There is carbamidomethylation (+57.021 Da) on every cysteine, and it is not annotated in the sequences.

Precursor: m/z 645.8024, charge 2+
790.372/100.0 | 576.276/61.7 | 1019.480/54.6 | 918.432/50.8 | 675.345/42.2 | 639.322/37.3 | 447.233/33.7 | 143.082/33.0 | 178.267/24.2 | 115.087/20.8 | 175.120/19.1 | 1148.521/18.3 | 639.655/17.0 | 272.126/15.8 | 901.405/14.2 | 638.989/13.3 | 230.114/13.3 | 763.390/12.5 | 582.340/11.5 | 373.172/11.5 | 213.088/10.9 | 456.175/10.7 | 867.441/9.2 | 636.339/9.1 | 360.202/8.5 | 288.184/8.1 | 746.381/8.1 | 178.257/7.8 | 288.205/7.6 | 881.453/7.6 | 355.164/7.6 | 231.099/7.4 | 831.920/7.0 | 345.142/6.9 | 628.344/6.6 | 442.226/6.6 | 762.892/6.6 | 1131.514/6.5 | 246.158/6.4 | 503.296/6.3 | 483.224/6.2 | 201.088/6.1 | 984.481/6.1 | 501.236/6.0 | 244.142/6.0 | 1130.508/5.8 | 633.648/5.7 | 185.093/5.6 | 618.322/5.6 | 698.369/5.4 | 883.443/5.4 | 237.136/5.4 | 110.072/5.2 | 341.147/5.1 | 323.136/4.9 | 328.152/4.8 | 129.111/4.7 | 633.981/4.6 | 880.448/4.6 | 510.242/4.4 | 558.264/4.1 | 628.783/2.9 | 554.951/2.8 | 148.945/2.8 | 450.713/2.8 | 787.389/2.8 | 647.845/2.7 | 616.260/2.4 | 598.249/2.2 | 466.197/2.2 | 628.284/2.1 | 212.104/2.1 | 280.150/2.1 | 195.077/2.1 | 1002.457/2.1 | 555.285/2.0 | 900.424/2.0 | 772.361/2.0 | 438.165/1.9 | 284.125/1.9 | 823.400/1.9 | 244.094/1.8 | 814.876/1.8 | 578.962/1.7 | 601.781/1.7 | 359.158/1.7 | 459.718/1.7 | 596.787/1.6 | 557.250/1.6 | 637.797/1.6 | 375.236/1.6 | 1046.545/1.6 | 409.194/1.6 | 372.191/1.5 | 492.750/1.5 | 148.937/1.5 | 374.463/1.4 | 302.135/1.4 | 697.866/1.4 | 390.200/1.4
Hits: {"AAETQDVESNAR": "confident"}
Formula: C50H83N17O23; Matched intensity: 64%; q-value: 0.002; Source protein: Coenzyme A biosynthesis bifunctional protein CoaBC (dfp, Q2KDC2); Location: 328-339; Peptide ends: one end was not made by the enzyme; Stretches of unproven order: none
Annotation:
a2: 115.087
b2: 143.082
y1: 175.120
int. AE: 201.088
int. TQ-H2O: 212.104
int. ET-H2O: 213.088
int. TQ: 230.114
int. ET: 231.099
int. QD: 244.094
y2: 246.158
b3: 272.126
int. AET-H2O: 284.125
int. AET: 302.135
int. ETQ-H2O: 341.147
int. TQD: 345.142
b4-H2O: 355.164
int. ETQ: 359.158
y3: 360.202
b4: 373.172
y4: 447.233
y8-H2O^2: 450.713
y8^2: 459.718
b5-H2O: 483.224
b5: 501.236
y9^2: 510.242
y5-H2O: 558.264
y5: 576.276
b6-H2O: 598.249
b6: 616.260
y6: 675.345
y7-H2O: 772.361
y7: 790.372
y8-H2O: 900.424
y8-NH3: 901.405
y8: 918.432
y9-NH3: 1002.457
y9: 1019.480
y10-H2O: 1130.508
y10-H2O iso1: 1131.514
y10: 1148.521

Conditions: The sample under study is from Rhizobium etli CFN 42. Experimental condition: strain: CFN42; material: bacteroids from root nodules; setting: symbiosis with Phaseolus vulgaris; time: 18 days post-inoculation. Enzymatic digestion was performed using trypsin. Recorded with HCD fragmentation (instrument: LTQ).